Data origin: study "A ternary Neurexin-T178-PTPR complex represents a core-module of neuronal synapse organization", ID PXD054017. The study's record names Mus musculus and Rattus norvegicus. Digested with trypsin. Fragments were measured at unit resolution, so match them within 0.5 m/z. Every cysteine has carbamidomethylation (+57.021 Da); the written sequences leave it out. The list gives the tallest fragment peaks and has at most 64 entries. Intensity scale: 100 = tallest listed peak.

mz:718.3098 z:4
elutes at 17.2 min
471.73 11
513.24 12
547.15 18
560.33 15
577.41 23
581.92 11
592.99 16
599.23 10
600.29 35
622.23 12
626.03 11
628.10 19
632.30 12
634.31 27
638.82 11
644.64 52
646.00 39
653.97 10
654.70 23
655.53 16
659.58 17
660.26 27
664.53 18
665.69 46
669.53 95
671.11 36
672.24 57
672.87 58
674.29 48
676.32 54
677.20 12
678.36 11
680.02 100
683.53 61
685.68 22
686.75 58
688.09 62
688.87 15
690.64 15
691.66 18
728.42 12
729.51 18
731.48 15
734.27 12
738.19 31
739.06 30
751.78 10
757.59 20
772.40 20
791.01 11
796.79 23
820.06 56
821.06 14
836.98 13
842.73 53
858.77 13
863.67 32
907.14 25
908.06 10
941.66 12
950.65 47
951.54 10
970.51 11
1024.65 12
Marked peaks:
mz,ion
513.24,y5
600.29,y6 +S
728.42,y7 +Q
646.00,y13++
738.19,y15++ +GQ
820.06,y16++ +Y
863.67,y17++ +S
907.14,y18++ +S
950.65,y19++ +S
842.73,y26+++
970.51,b10
858.77,b17++
ID: SEQHGSSSGLSSSYGQHGSGSHQSSGHGR at M+1, fairly high, 85%; or something unlisted, very low, 15%
PTMs: none
Calculated mass: 2868.2156 Da
From protein: Hornerin (HRNR, Q86YZ3)
Location: 739-767
Order taken from the database: S1-Q3, H4-L10, G15-Q16, G18-H22, S25-R29